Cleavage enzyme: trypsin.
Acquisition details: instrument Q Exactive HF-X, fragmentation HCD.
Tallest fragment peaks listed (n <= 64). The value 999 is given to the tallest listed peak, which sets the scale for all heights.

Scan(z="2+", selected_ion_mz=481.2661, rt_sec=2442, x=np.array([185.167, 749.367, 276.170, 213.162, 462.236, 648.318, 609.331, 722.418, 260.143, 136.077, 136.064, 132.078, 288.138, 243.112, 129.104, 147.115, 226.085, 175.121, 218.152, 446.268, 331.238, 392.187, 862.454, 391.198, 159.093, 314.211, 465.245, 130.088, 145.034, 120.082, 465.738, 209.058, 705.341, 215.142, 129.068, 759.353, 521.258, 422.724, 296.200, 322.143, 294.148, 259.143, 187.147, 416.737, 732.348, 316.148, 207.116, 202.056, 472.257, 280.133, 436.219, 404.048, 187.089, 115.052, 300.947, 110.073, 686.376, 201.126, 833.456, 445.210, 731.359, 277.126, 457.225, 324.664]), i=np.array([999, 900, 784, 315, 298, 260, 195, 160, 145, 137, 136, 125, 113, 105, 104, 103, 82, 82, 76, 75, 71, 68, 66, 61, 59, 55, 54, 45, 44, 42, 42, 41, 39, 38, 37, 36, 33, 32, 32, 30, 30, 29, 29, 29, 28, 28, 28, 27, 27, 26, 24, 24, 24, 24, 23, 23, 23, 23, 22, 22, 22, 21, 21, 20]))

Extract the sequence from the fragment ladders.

Precursor (2+) at m/z 481.2661: neutral mass 960.518 Da.

The y series is read from the C-terminus and starts from water plus a proton (19.018):
y1 175.121: +156.103 = R
y2 276.170: +101.049 = T
y3 391.198: +115.028 = D
y4 462.236: +71.038 = A
y5 648.318: +186.082 = W
y6 749.367: +101.049 = T
y7 862.454: +113.087 = L/I
From the final y ion to the full peptide (MH+): 99.07 = V

From the N-terminus, the b series, with one proton (1.007) as its origin:
b2 213.162: +212.155 = a gap that may be L/I + V (this step gives no order)
b3 314.211: +101.049 = T

The matched sequence, VITWADTR, has a theoretical mass of 960.503 Da. Caveat: nothing in these steps tells L from I.

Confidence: almost certain
Identified fragments: 159.09 -> imm. W | 175.12 -> y(1) | 185.17 -> a(2) | 187.15 -> internal-IT-CO | 213.16 -> b(2) | 215.14 -> internal-IT | 259.14 -> y(2)-NH3 | 260.14 -> internal-TW-CO | 276.17 -> y(2) | 288.14 -> internal-TW | 296.20 -> b(3)-H2O | 314.21 -> b(3) | 316.15 -> y(5)-NH3++ | 324.66 -> y(5)++ | 391.20 -> y(3) | 422.72 -> y(7)-H2O++ | 445.21 -> y(4)-NH3 | 462.24 -> y(4) | 472.26 -> p-H2O++ | 648.32 -> y(5) | 731.36 -> y(6)-H2O | 749.37 -> y(6) | 862.45 -> y(7)